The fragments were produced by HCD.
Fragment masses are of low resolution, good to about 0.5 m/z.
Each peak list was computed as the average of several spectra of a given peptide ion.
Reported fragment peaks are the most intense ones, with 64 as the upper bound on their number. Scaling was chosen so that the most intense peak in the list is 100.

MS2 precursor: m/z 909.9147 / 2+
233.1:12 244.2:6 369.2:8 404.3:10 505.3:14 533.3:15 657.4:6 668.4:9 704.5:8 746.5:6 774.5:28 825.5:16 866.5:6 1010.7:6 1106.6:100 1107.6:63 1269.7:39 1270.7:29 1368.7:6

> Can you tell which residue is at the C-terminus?
The residue is lysine (K).

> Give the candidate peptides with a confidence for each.
YDGDVYPALYEEAWK
Reliability: 0.99
Next best: none

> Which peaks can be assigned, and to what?
y3 404.3
y8^2 505.3
y4 533.3
y6 825.5
y9 1106.6
y9+i 1107.6
y10 1269.7
y10+i 1270.7
y11 1368.7

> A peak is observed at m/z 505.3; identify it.
m/z 505.3 is labelled y8^2, which refers to the last 8 residues (ALYEEAWK), charge 2+.

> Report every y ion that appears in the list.
y3, y4, y6, y8, y9, y10 and y11.

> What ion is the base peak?
For m/z 1106.6, the assignment is y9: the last 9 residues (PALYEEAWK), charge 1+.